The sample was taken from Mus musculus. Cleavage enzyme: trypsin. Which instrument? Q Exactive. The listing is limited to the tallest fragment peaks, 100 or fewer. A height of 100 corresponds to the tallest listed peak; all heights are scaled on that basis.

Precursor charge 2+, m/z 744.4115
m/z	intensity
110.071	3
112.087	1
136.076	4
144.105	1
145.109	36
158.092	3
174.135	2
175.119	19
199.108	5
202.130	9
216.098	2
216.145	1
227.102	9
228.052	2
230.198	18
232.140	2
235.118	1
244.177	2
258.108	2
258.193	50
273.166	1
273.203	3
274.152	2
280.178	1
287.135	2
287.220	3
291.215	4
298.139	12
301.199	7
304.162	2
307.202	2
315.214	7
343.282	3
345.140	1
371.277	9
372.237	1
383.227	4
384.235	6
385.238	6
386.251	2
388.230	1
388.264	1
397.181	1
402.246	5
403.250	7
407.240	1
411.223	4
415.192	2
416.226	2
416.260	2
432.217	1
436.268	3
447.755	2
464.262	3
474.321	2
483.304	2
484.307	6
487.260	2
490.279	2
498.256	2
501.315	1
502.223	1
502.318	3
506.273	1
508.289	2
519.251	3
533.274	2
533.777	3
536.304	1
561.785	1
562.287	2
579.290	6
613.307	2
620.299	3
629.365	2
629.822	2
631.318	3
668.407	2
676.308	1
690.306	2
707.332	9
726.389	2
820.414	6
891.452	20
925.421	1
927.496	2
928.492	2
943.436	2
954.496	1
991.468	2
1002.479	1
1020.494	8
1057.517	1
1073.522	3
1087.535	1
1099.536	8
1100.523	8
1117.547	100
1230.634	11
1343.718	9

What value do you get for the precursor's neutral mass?
A neutral mass of 1486.808 Da follows from (m/z − 1.00728) × 2.

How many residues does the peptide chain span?
Number of residues: 12.

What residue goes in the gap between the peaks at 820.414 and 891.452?
The gap equals 71.038 and corresponds to alanine (A), which has a residue mass of 71.037.

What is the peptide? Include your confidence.
  [+144.1021]-LIPEALSTSQER [99%]

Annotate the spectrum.
1117.547 is y10, 258.193 is b1, 145.109 is whole tag, 891.452 is y8, 175.119 is y1, 230.198 is a1, 298.139 is int. PEA, 1230.634 is y11, 371.277 is b2, 227.102 is int. PE, 707.332 is y6, 1020.494 is y9, 1099.536 is y10-H2O, 1100.523 is y10-NH3, 820.414 is y7, 199.108 is int. PE-CO, 411.223 is int. IPEA, 158.092 is y1-NH3, 343.282 is a2, 620.299 is y5, 519.251 is y4, 668.407 is b5, 304.162 is y2, 287.135 is y2-NH3, 498.256 is int. PEALS, 415.192 is y3-NH3, 258.108 is int. QE, 690.306 is y6-NH3, 216.098 is int. SQ, 1002.479 is y9-H2O, 502.223 is y4-NH3, 432.217 is y3, 345.140 is int. SQE, 112.087 is immonium R-NH3

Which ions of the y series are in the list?
y1, y2, y3, y4, y5, y6, y7, y8, y9, y10 and y11.

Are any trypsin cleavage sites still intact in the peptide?
The peptide contains none.

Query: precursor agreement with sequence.
Error in ppm: -1.9 (calculated m/z 744.4129).